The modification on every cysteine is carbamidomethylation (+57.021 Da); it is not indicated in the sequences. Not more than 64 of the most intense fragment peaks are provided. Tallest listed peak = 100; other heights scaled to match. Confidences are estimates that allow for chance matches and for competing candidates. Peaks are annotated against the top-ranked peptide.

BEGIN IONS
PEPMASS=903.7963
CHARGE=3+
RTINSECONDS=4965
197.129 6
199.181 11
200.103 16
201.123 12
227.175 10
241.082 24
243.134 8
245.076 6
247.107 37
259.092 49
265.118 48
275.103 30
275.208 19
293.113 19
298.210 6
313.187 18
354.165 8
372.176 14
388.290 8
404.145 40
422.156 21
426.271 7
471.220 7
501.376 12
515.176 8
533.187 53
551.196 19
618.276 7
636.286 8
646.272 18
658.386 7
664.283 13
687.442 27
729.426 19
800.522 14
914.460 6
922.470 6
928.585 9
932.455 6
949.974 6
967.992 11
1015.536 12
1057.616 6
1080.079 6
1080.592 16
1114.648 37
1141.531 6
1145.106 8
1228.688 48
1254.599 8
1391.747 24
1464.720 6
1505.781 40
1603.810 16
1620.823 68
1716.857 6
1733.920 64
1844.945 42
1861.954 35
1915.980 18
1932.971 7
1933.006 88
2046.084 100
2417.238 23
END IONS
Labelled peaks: 275.208 y2; 388.290 y3; 501.376 y4; 687.442 y6; 800.522 y7; 928.585 y8; 1057.616 y9; 1114.648 y10; 1228.688 y11; 1391.747 y12; 1505.781 y13; 1620.823 y14; 1733.920 y15; 1861.954 y16; 1933.006 y17; 2046.084 y18; 1080.079 y19(2+); 2417.238 y21; 293.113 b2; 422.156 b3; 551.196 b4; 664.283 b5; 1603.810 y14-NH3; 1716.857 y15-NH3; 1844.945 y16-NH3; 922.470 y16-H2O(2+); 1915.980 y17-NH3; 275.103 b2-H2O; 404.145 b3-H2O; 533.187 b4-H2O; 646.272 b5-H2O; 265.118 a2; 636.286 a5; 199.181 int. IL-CO; 200.103 int. AQ; 227.175 int. IL; 241.082 int. EE-H2O; 243.134 int. EI; 259.092 int. EE; 298.210 int. ILA; 313.187 int. LAQ; 354.165 int. EEI-H2O; 372.176 int. EEI; 426.271 int. ILAQ; 471.220 int. QIDN
Suggested sequence: EYEEILAQIDNYNGEQLGELIKK
Match probability: 0.99
Modifications: none
Chemical formula: C120H189N29O42
Mass error: +4.6 ppm
Backbone bonds with an ion: 19 of 22
Taxon: Sordaria macrospora
Precursor neutral mass: 2708.367 Da
Order taken from the database: E1-Y2, G18-E19

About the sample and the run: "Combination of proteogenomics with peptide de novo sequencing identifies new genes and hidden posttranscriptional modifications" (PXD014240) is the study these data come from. The sample was prepared from Sordaria macrospora. Experimental condition: strain: R19027 (wild type); genotype: wild type; genome: PRJNA391581; material: mycelium; time: 7 days; medium: BMM liquid medium; method: trypsin digestion, pH 8. The digesting enzyme was trypsin.